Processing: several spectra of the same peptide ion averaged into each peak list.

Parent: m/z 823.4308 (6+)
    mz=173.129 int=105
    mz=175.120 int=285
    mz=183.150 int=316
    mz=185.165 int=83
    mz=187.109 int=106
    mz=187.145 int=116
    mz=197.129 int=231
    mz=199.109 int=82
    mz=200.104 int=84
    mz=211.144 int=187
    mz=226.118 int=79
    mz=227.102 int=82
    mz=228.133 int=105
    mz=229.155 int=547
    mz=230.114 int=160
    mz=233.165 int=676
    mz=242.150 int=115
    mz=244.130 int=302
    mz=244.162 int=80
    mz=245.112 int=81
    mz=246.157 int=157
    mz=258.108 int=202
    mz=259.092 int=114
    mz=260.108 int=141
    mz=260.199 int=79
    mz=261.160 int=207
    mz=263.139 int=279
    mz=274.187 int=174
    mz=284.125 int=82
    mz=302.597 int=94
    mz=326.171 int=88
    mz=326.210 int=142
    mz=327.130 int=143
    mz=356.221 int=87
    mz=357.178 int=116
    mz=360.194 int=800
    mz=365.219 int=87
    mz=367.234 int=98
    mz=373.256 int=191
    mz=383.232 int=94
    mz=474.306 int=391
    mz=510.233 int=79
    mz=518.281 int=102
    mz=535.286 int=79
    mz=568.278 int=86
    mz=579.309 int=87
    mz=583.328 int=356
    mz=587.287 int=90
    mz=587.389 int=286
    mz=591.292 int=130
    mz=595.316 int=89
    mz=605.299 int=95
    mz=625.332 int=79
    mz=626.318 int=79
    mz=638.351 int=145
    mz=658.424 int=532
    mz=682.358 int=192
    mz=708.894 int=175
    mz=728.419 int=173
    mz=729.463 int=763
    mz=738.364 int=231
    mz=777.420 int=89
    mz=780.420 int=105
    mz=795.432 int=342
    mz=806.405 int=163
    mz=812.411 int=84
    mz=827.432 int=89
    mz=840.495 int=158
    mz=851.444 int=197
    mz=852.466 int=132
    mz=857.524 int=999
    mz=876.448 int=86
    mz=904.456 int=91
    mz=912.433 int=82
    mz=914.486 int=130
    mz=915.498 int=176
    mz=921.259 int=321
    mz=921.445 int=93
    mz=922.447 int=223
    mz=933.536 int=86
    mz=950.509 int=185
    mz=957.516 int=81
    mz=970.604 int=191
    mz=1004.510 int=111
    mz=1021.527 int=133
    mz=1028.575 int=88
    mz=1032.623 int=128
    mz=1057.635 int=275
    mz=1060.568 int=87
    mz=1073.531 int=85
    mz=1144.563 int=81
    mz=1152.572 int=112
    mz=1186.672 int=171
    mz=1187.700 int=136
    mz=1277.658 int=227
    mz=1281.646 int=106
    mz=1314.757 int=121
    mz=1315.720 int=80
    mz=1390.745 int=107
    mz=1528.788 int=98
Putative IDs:
1) GLAWTEVGGDLLTIETAC(+57.02)VPGKGKLTYTGSLGEVM(+15.99)QESIQAALTVVR, probability 85%
Mods: carbamidomethylation on C18 and oxidation on M35
Intensity explained: 26%
Source protein: Lon protease (lon, P0A9M0)
Organism: Escherichia coli
Ions assigned:
m/z 175.120: y1
m/z 242.150: b3
m/z 274.187: y2
m/z 373.256: y3
m/z 474.306: y4
m/z 587.389: y5
m/z 658.424: y6
m/z 729.463: y7
m/z 840.495: y8-NH3
m/z 857.524: y8
m/z 970.604: y9
m/z 1057.635: y10
m/z 1186.672: y11
m/z 1314.757: y12

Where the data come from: In terms of species, the sample is from Escherichia coli. Fragmentation used: HCD.